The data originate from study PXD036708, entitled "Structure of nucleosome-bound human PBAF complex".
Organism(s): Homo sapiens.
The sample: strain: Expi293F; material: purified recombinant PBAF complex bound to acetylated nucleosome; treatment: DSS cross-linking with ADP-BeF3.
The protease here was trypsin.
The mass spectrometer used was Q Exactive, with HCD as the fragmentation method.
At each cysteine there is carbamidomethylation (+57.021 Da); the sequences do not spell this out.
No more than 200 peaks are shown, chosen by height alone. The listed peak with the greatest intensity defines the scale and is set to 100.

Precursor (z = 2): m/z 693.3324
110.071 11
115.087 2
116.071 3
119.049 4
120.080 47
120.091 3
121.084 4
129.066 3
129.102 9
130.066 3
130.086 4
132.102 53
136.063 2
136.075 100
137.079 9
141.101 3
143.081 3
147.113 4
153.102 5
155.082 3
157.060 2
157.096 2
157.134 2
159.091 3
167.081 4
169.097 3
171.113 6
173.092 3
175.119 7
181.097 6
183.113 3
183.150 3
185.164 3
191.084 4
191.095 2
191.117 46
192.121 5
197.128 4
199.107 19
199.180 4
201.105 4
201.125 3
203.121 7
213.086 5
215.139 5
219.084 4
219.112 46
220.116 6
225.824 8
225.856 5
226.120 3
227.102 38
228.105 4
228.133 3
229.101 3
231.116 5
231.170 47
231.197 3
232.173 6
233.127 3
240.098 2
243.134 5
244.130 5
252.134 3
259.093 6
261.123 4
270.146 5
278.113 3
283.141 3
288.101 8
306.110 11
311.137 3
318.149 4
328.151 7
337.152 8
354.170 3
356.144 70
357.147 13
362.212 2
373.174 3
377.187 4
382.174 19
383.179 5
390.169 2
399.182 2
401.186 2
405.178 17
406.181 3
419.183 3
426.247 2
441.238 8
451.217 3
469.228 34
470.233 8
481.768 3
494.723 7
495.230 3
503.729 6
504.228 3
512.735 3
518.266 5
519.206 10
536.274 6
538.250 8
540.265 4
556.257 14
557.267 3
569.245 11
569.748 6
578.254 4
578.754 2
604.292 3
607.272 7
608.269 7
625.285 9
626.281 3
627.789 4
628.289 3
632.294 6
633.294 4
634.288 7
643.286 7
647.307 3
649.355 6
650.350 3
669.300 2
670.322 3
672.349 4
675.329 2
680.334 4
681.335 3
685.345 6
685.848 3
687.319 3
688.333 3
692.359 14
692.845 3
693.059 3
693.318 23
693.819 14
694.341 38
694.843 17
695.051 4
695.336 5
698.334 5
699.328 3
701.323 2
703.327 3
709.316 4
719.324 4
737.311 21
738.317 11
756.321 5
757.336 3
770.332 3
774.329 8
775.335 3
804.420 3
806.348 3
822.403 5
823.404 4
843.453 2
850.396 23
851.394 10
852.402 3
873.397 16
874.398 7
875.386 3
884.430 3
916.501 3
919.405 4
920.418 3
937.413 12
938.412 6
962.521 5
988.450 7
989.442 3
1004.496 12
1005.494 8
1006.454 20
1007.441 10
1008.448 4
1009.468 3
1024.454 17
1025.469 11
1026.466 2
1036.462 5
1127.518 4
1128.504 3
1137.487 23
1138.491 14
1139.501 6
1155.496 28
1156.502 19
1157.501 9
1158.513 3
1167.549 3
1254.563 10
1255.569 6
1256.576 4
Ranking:
* AFYPEEISSMVL	secure
Modifications: none; Elemental formula: C64H96N12O20S; Theoretical neutral mass: 1384.6585 Da; Mass error: -5.9 ppm; Bond coverage: 8 of 11
Peak identities: 136.075 imm(Y), 356.144 int. PEE, 132.102 y1, 120.080 imm(F), 231.170 y2, 219.112 b2, 191.117 a2, 227.102 int. PE, 469.228 int. PEEI, 1155.496 b10, 850.396 b7, 1137.487 b10-H2O, 737.311 b6, 1006.454 b9-H2O, 382.174 b3, 199.107 int. PE-CO, 1156.502 b10+i, 405.178 int. SSMV, 1024.454 b9, 556.257 int. PEEIS, 1138.491 b10-H2O+i, 357.147 int. PEE+i, 1004.496 y9, 738.317 b6+i, 306.110 int. SSM, 1254.563 b11, 851.394 b7+i, 519.206 int. YPEE, 137.079 imm(Y)+i, 1157.501 b10+2i, 288.101 int. SSM-H2O, 1005.494 y9+i, 470.233 int. PEEI+i, 608.269 b5, 203.121 int. MV-CO, 643.286 int. PEEISS, 1255.569 b11+i, 232.173 y2+i, 259.093 int. EE, 1139.501 b10-H2O+2i, 536.274 y5, 220.116 b2+i, 649.355 y6, 215.139 int. EI-CO, 192.121 a2+i, 383.179 b3+i, 231.116 int. MV, 518.266 y5-H2O, 822.403 a7, 243.134 int. EI, 121.084 imm(F)+i, 201.105 b2-H2O, 228.105 int. PE+i, 261.123 int. YP, 709.316 a6, 823.404 a7+i, 1256.576 b11+2i, 318.149 int. SMV, 283.141 int. FY-CO, 406.181 int. SSMV+i, 201.125 int. IS, 183.113 int. IS-H2O, 1158.513 b10+3i, 233.127 int. YP-CO, 852.402 b7+2i, 1167.549 y10, 311.137 int. FY, 362.212 y3